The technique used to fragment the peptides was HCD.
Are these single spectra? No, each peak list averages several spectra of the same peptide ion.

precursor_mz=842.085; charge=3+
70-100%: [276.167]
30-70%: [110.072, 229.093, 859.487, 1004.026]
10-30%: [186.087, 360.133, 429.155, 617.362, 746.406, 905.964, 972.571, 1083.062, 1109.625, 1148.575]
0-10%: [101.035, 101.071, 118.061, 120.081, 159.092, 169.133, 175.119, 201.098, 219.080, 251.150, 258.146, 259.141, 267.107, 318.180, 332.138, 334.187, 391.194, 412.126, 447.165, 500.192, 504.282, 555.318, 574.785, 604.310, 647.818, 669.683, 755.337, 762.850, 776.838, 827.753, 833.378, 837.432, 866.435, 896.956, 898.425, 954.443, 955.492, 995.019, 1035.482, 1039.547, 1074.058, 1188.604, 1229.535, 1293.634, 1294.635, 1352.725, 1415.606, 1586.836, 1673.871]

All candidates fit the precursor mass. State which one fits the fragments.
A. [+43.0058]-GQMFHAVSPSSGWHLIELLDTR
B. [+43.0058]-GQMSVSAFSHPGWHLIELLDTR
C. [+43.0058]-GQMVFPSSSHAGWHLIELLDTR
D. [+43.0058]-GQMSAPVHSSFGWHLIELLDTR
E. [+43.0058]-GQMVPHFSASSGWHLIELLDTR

[+43.0058]-GQMSAPVHSSFGWHLIELLDTR (D).

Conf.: secure, 99%
Interpreted peaks: 175.119 -> y(1) +R, 276.167 -> y(2) +T, 391.194 -> y(3) +D, 504.282 -> y(4) +L, 617.362 -> y(5) +L, 746.406 -> y(6) +E, 859.487 -> y(7) +I, 972.571 -> y(8) +L, 1109.625 -> y(9) +H, 555.318 -> y(9)++, 1352.725 -> y(11) +GW, 1586.836 -> y(13) +SF, 1673.871 -> y(14) +S, 837.432 -> y(14)++, 905.964 -> y(15)++ +H, 955.492 -> y(16)++ +V, 1004.026 -> y(17)++ +P, 1039.547 -> y(18)++ +A, 1083.062 -> y(19)++ +S, 1148.575 -> y(20)++ +M, 101.035 -> b(1) +[+43.0058]-G, 229.093 -> b(2) +Q, 360.133 -> b(3) +M, 447.165 -> b(4) +S, 1229.535 -> b(12), 1415.606 -> b(13) +W, 776.838 -> b(14)++ +H, 833.378 -> b(15)++ +L, 954.443 -> b(17)++ +IE, 259.141 -> y(2)-NH3, 896.956 -> y(15)-H2O++, 995.019 -> y(17)-H2O++, 1074.058 -> y(19)-H2O++, 429.155 -> b(4)-H2O, 500.192 -> b(5)-H2O, 201.098 -> a(2), 332.138 -> a(3), 219.080 -> int MS, 251.150 -> int HL, 334.187 -> int PVH, 101.071 -> imm. Q, 110.072 -> imm. H, 120.081 -> imm. F, 159.092 -> imm. W